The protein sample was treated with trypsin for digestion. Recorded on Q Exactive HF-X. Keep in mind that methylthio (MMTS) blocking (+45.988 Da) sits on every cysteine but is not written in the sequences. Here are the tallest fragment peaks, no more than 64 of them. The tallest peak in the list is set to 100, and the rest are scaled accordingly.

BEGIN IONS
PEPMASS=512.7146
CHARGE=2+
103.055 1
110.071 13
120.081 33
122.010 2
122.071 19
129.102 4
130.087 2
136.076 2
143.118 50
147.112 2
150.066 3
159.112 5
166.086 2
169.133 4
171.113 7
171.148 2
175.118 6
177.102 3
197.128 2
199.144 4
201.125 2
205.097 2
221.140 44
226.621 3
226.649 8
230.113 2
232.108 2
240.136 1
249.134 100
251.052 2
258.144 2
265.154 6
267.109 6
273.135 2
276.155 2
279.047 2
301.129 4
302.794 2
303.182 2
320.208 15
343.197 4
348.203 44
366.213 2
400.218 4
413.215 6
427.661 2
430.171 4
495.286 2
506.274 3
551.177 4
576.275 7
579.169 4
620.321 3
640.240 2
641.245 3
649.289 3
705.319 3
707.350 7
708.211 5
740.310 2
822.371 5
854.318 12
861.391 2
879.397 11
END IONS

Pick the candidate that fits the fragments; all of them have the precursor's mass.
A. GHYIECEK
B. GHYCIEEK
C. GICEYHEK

C
Matched ions (b and y): 2 for A, 2 for B and 8 for C.

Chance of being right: 99%
Identified fragments:
143.118  a2
110.071  immonium H
854.318  y6
171.113  b2
576.275  y4
413.215  y3
430.171  int(EYH)
579.169  int(CEYH)
129.102  y1-H2O
705.319  y5
276.155  y2
258.144  y2-H2O
147.112  y1
130.087  y1-NH3
136.076  immonium Y
427.661  y6++